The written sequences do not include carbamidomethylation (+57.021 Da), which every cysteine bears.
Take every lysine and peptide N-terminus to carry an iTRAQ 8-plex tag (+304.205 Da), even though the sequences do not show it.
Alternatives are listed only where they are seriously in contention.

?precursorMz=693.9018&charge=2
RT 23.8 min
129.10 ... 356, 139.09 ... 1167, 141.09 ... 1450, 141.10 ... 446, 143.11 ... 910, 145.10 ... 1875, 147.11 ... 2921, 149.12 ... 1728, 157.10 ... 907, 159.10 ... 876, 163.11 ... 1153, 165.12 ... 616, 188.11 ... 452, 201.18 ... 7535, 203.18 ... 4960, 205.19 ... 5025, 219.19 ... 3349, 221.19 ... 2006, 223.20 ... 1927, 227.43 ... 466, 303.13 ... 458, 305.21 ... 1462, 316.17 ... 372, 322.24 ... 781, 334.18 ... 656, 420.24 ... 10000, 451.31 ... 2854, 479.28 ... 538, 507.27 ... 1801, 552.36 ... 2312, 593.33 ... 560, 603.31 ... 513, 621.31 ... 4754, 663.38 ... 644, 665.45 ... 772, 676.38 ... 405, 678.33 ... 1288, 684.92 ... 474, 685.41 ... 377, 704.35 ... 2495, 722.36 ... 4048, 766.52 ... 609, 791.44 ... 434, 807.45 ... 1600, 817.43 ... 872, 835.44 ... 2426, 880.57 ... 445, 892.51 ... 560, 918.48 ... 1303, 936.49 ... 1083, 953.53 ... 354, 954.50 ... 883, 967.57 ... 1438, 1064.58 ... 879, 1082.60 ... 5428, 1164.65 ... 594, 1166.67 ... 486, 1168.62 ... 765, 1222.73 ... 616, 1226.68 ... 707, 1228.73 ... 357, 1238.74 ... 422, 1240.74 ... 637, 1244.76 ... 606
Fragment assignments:
451.31: y1
552.36: y2
665.45: y3
967.57: y6
420.24: b1
507.27: b2
621.31: b3
722.36: b4
835.44: b5
936.49: b6
704.35: b4-H2O
817.43: b5-H2O
918.48: b6-H2O
807.45: a5
305.21: whole tag
Likeliest peptide: DSNTLTK - confident
PTMs: only the fixed ones | Theoretical neutral mass: 1385.7976 Da | Intensity explained: 39% | Bond coverage: 6 of 6 | Measured neutral mass: 1385.789 Da | Order not fixed by the main ion series: none

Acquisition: Species of origin: Capra hircus. Sample conditions: strain: Anhui white goat; material: ovary; itraq mix: prepubertal and pubertal ovaries. The proteins had been digested by trypsin. Instrument = Q Exactive HF.